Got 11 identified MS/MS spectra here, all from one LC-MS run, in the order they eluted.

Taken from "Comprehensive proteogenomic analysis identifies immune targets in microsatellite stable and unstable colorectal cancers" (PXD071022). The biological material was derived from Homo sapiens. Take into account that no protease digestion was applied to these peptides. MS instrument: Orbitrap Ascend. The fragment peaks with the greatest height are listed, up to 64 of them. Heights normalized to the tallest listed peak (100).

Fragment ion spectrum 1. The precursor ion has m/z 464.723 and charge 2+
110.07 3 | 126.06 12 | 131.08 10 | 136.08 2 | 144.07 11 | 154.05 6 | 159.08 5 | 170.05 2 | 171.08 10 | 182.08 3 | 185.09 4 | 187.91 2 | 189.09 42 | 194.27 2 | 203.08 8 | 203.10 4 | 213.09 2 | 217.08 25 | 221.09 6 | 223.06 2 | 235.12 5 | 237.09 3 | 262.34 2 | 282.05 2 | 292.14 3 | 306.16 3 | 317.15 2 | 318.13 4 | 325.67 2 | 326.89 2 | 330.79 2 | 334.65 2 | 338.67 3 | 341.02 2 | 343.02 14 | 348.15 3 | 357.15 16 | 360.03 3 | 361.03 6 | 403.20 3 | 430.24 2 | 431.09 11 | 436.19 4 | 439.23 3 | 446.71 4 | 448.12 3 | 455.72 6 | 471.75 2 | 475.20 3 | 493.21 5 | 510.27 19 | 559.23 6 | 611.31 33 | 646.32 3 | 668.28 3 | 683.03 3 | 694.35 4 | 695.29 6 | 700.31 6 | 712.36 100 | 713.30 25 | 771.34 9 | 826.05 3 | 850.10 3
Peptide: SETTARTY
ID confidence: 99%
Also possible: none
Explained intensity: 51%
Protein match: ATP-dependent 6-phosphofructokinase, liver type (PFKL, P17858)
Annotated peaks:
712.36,y6
189.09,a2
611.31,y5
217.08,b2
510.27,y4
455.72,precursor-H2O++
318.13,b3
694.35,y6-H2O
185.09,int(TT-H2O)
203.10,int(TT)
306.16,y5++
439.23,y3
182.08,y1
646.32,b6
430.24,int(TTAR)
136.08,Imm-Y

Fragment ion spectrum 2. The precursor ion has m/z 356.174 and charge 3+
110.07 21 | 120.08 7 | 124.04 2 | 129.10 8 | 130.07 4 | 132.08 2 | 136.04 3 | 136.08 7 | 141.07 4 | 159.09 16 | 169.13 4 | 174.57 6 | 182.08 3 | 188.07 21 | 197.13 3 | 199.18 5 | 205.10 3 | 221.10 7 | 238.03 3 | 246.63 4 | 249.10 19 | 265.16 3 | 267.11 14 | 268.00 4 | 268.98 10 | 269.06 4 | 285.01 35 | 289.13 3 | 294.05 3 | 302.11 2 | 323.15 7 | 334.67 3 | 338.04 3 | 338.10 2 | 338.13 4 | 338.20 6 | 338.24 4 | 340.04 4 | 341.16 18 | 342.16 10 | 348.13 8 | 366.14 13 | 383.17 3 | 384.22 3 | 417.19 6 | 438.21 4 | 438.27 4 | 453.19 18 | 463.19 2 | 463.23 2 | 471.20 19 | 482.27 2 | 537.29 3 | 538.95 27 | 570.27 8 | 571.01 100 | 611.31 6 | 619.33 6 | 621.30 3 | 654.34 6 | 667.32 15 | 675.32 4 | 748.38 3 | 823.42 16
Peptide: NERPVEHW
ID confidence: 99%
Also possible: none
Explained intensity: 23%
Protein match: Regulator of G-protein signaling 3 (RGS3, P49796)
Annotated peaks:
110.07,Imm-H
471.20,y3
453.19,y3-H2O
823.42,y6
159.09,Imm-W
667.32,y5
342.16,y2
570.27,y4
205.10,y1
383.17,b3-NH3
482.27,int(ERPV)
463.23,int(PVEH)

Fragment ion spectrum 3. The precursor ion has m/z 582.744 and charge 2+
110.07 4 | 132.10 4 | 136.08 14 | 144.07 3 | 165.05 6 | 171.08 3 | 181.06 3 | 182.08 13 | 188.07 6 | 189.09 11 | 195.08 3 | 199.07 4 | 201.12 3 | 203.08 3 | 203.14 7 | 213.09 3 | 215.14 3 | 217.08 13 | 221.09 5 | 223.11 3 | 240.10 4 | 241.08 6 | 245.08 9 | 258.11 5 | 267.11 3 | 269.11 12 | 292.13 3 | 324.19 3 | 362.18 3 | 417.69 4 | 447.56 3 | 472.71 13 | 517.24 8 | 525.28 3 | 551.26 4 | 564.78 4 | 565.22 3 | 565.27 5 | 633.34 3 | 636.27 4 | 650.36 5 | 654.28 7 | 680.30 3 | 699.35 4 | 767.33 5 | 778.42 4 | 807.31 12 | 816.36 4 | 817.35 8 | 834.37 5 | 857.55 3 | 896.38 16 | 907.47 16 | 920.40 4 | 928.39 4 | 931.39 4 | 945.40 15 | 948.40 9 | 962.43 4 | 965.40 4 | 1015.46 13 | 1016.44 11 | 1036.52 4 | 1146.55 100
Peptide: DTNGEHLESY
ID confidence: 99%
Also possible: none
Explained intensity: 24%
Protein match: Zinc finger FYVE domain-containing protein 9 (ZFYVE9, O95405)
Annotated peaks:
896.38,b8
136.08,Imm-Y
182.08,y1
217.08,b2
269.11,y2
189.09,a2
948.40,y8
834.37,y7
767.33,b7
816.36,y7-H2O
110.07,Imm-H
965.40,b9-H2O
199.07,b2-H2O

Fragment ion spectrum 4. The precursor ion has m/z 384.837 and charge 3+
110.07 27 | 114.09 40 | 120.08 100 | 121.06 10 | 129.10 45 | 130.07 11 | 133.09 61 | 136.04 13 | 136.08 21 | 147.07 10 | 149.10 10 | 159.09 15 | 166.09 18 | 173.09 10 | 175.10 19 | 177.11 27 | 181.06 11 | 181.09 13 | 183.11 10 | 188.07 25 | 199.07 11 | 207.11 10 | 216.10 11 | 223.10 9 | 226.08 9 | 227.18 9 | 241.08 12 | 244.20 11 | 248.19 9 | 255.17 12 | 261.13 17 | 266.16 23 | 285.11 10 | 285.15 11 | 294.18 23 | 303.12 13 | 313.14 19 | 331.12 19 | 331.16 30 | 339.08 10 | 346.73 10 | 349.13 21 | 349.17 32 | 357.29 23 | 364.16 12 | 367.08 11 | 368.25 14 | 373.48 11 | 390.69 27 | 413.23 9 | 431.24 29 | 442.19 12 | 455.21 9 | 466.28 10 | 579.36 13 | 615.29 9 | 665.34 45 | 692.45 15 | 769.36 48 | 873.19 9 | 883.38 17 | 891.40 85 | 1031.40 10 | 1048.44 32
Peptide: NEEDSFHKF
ID confidence: 99%
Also possible: none
Explained intensity: 30%
Protein match: Translation initiation factor eIF2B subunit beta (EIF2B2, P49770)
Annotated peaks:
120.08,Imm-F
891.40,y7-H2O
665.34,y5
431.24,y3
110.07,Imm-H
390.69,y6++
294.18,y2
166.09,y1
216.10,a2
226.08,b2-H2O
455.21,y7++
413.23,y3-H2O

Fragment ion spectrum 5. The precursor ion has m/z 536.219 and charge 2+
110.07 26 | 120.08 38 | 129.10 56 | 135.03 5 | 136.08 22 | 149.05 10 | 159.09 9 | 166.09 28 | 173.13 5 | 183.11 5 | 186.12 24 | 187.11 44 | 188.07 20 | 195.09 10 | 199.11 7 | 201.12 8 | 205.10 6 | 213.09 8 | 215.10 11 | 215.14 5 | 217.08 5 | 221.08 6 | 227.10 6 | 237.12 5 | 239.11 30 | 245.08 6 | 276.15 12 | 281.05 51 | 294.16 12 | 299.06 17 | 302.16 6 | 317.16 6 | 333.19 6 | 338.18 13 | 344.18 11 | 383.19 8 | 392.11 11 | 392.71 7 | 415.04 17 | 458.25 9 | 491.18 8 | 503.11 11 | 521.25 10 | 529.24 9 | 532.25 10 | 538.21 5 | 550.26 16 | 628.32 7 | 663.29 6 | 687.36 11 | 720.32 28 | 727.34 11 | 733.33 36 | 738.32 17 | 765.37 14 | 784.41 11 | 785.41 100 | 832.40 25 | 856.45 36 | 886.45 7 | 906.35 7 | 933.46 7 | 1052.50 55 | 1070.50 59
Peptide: DEM(ox)VTDQAF
ID confidence: 90%
Also possible: none
Explained intensity: 10%
Protein match: Laminin subunit gamma-1 (LAMC1, P11047)
Annotated peaks:
120.08,Imm-F
166.09,y1
392.11,b3
491.18,b4
906.35,b8
663.29,y6-NH3
245.08,b2
237.12,y2
217.08,a2
Further peaks fit a co-eluting peptide: HTVPDMGKW/2 at m/z 535.76, with y1 205.10, b2 239.11, y2 333.19, b3 338.18, y4 521.25, b5 550.26, y6 733.33, b7 738.32, y7 832.40, y8 933.46

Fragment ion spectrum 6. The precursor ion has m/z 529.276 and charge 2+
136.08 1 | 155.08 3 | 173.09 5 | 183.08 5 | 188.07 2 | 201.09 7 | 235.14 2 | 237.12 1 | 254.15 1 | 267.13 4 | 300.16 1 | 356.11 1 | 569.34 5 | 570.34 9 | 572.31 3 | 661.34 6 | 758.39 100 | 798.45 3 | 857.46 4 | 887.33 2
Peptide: EAVPGVRGSW
ID confidence: 90%
Also possible: none
Explained intensity: 80%
Protein match: SHC-transforming protein 2 (SHC2, P98077)
Annotated peaks:
758.39,y7
201.09,b2
661.34,y6
173.09,a2
183.08,b2-H2O
857.46,y8
155.08,int(PG)
254.15,int(VPG)
300.16,b3

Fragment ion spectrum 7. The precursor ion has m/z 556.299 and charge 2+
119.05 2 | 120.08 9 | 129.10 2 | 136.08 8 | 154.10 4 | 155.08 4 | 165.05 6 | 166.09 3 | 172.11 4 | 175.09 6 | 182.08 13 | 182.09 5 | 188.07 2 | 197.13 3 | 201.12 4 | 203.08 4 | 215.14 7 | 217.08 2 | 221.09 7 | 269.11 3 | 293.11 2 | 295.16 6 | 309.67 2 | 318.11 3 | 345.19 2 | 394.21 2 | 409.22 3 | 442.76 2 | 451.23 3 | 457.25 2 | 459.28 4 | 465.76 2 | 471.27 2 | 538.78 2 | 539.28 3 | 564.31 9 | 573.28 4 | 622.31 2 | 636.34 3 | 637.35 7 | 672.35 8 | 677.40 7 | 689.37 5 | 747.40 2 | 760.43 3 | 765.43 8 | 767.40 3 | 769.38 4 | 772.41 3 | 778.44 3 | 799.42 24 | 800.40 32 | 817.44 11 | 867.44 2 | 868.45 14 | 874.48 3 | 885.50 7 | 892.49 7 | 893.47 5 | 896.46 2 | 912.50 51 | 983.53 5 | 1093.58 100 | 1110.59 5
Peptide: QAFSRVQIY
ID confidence: 99%
Also possible: none
Explained intensity: 43%
Protein match: Vasodilator-stimulated phosphoprotein (VASP, P50552)
Annotated peaks:
912.50,y7
800.40,b7-NH3
799.42,b7-H2O
182.08,y1
817.44,b7
120.08,Imm-F
765.43,y6
136.08,Imm-Y
672.35,b6-NH3
295.16,y2
182.09,b2-H2O
983.53,y8
689.37,b6
172.11,a2
573.28,b5-NH3
409.22,b7++
345.19,b6++
465.76,b8++
471.27,int(SRVQ)
457.25,b8-NH3++

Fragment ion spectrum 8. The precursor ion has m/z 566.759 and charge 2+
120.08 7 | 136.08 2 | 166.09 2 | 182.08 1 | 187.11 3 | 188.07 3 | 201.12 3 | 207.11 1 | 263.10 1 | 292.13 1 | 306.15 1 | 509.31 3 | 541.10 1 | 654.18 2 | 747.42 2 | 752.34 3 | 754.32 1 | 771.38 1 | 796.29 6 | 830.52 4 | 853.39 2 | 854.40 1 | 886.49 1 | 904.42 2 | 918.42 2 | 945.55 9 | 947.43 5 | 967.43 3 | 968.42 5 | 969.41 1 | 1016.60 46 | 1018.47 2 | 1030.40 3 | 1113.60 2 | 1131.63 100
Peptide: DVM(ox)RSFTNF
ID confidence: 90%
Also possible: none
Explained intensity: 10%
Protein match: Vacuolar protein sorting-associated protein 52 homolog (VPS52, Q8N1B4)
Annotated peaks:
120.08,Imm-F
187.11,a2
967.43,b8
752.34,b6
918.42,y7
853.39,b7
166.09,y1
771.38,y6
263.10,y2-NH3

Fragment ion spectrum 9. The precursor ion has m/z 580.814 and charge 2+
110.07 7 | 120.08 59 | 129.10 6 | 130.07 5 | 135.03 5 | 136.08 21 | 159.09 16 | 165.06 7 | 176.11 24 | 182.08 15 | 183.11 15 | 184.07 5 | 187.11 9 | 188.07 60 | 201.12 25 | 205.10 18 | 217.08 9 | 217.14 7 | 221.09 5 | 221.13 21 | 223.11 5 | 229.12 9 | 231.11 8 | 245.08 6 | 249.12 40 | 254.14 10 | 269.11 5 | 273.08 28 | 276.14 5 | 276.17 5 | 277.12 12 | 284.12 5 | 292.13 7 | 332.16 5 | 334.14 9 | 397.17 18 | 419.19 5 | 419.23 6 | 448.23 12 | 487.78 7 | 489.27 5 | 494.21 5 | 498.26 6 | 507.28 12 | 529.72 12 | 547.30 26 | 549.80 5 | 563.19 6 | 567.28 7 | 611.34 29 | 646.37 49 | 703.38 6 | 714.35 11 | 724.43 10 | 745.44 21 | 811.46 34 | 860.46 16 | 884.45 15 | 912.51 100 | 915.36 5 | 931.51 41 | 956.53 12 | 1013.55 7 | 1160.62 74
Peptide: FTTSILRHW
ID confidence: 99%
Also possible: none
Explained intensity: 44%
Protein match: Integrator complex subunit 3 (INTS3, Q68E01)
Annotated peaks:
912.51,y7
1160.62,precursor
120.08,Imm-F
249.12,b2
811.46,y6
611.34,y4
221.13,a2
205.10,y1
159.09,Imm-W
507.28,y8++
956.53,b8
724.43,y5
231.11,b2-H2O
1013.55,y8
110.07,Imm-H
498.26,y3
419.19,b4-H2O
332.16,b3-H2O

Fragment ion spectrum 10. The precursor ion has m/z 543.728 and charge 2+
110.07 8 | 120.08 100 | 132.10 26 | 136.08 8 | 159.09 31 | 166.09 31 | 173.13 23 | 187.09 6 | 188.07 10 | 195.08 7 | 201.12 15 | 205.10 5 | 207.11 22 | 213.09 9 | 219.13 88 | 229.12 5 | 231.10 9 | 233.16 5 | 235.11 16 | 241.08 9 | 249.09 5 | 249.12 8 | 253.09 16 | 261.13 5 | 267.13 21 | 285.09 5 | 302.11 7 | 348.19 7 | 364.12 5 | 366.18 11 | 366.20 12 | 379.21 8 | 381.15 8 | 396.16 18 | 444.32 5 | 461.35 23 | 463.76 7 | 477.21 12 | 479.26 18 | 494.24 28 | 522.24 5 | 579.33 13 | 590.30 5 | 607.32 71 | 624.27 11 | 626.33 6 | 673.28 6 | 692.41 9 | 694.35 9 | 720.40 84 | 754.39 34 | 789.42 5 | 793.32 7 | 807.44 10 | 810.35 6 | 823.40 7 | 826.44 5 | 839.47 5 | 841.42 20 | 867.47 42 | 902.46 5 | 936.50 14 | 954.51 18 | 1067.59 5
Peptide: EEWDLM(ox)TF
ID confidence: 90%
Also possible: none
Explained intensity: 23%
Protein match: Ubiquitin D (UBD, O15205)
Annotated peaks:
120.08,Imm-F
166.09,y1
159.09,Imm-W
267.13,y2
396.16,y3-H2O
624.27,y5-H2O
231.10,a2
241.08,b2-H2O
249.12,y2-H2O
673.28,b5
810.35,y6-H2O

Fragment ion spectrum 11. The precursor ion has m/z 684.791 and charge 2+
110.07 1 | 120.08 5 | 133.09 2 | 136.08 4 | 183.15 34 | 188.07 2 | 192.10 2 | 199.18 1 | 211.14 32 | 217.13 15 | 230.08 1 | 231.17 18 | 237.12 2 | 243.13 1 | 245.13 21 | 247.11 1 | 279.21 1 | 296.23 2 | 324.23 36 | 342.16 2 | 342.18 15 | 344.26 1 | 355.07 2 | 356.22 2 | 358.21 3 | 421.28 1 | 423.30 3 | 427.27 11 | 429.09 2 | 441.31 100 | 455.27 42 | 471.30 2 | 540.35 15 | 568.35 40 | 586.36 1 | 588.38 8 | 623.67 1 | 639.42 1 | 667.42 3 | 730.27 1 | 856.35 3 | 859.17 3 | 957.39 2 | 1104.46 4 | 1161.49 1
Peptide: YTFTGYYMHW
ID confidence: 90%
Also possible: none
Explained intensity: 6%
Protein match: Immunoglobulin heavy variable 1-2 (IGHV1-2, P23083)
Annotated peaks:
120.08,Imm-F
136.08,Imm-Y
1104.46,y8
856.35,y6
237.12,a2
342.16,y2
957.39,y7
110.07,Imm-H
247.11,b2-H2O